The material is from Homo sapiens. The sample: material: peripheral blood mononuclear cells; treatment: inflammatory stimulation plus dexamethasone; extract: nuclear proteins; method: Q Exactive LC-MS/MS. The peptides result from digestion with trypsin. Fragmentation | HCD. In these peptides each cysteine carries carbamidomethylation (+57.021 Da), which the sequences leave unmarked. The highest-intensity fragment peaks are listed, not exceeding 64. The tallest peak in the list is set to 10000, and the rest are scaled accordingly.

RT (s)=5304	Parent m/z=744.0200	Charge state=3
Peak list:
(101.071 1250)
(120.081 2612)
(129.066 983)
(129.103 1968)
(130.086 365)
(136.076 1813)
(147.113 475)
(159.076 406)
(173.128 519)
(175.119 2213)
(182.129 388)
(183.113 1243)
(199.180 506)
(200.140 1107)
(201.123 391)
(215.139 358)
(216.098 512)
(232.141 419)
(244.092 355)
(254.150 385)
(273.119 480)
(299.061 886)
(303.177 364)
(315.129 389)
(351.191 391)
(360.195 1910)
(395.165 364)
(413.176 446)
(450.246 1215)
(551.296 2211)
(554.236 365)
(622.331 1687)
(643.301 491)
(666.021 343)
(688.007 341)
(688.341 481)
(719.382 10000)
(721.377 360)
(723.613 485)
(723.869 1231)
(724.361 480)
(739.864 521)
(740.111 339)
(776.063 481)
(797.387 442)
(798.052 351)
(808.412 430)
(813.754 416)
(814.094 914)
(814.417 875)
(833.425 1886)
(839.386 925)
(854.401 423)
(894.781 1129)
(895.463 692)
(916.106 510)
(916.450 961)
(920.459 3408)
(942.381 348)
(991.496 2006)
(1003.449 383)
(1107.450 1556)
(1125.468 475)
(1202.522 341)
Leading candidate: GAGSSAFSQSSGTLASNPATFQR with an M+1 precursor, probability 80% or GAGSSAFSQ[Deamidated]SSGTLASNPATFQR, probability 10%
Organism: Homo sapiens; Measured neutral mass: 2229.038 Da (M+1 peak)
Peak identities for the leading candidate:
101.071  a2
120.081  imm(F)
129.066  b2
159.076  SA internal
175.119  y1
215.139  TL internal
216.098  SQ internal
273.119  b4
303.177  y2
351.191  y6-H2O++
360.195  y6++
413.176  b6-H2O
450.246  y3
551.296  y4
622.331  y5
719.382  y6
833.425  y7
920.459  y8
991.496  y9